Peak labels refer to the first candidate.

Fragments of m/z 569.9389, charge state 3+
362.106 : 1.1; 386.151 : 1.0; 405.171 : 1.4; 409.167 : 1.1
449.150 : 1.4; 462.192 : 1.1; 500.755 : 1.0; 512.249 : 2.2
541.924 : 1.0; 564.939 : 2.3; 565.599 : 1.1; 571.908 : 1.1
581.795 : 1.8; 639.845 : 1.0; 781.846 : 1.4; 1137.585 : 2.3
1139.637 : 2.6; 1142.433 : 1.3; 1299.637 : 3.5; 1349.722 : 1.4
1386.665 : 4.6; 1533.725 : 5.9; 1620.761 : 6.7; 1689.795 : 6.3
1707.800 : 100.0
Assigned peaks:
  409.167 b4
  581.795 y9++
  1299.637 y10
  1386.665 y11
  1533.725 y12
  1620.761 y13
  1707.800 precursor
Top candidate: SSFSHYSGLK[+86.0368]HEDK (0.25); else SSFSHYSGLKHEDK[+86.0368] (0.10)
These differ only in where the modification sits.
Measured neutral mass: 1706.795 Da

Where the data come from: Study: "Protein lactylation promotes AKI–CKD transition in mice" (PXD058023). The sample analysed here came from Mus musculus. Conditions of this sample: material: kidney. Peptides were generated by digestion with trypsin. Instrument: timsTOF Pro. Fragments with a clear isotope pattern were recalculated as singly charged ions.